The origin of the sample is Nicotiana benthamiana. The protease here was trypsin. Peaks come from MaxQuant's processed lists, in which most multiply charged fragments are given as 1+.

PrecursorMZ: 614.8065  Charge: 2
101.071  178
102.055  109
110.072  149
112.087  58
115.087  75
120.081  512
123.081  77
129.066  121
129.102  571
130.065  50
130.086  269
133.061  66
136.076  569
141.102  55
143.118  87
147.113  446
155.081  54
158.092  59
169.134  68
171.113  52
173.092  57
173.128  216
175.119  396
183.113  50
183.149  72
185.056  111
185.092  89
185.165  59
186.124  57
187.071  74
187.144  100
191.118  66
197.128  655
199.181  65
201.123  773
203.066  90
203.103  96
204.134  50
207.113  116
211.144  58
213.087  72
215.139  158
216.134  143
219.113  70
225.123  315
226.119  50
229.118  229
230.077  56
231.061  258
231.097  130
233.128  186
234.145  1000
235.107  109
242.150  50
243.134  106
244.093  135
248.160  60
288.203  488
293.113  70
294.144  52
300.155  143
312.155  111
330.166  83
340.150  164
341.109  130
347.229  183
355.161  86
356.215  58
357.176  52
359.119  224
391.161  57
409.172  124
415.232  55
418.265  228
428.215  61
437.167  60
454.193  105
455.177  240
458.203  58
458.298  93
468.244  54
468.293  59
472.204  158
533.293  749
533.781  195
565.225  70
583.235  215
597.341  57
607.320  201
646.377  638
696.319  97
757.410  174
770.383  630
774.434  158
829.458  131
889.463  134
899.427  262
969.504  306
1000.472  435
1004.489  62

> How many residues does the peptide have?
11 residues.

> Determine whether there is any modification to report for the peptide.
Yes. Modification entry: cyclisation to pyroglutamate on the N-terminus.

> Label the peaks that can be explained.
147.113 [y1] | 234.145 [y2] | 347.229 [y3] | 418.265 [y4] | 533.293 [y5] | 646.377 [y6] | 774.434 [y7] | 889.463 [y8] | 1004.489 [y9] | 225.123 [b2] | 340.150 [b3] | 455.177 [b4] | 583.235 [b5] | 696.319 [b6] | 129.102 [y1-H2O] | 130.086 [y1-NH3] | 216.134 [y2-H2O] | 757.410 [y7-NH3] | 207.113 [b2-H2O] | 437.167 [b4-H2O] | 565.225 [b5-H2O] | 197.128 [a2] | 312.155 [a3] | 300.155 [internal IDA] | 357.176 [internal DQI] | 359.119 [internal DDQ] | 428.215 [internal QIDA] | 472.204 [internal IDDQ] | 101.071 [Imm-Q]

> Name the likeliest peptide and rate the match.
[Gln->pyro-Glu]-QIDDQIDAISK
Conf.: very high, 99%
Close rivals: none found

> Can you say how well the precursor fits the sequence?
The calculated value is m/z 614.8064, and the resulting error is +0.1 ppm.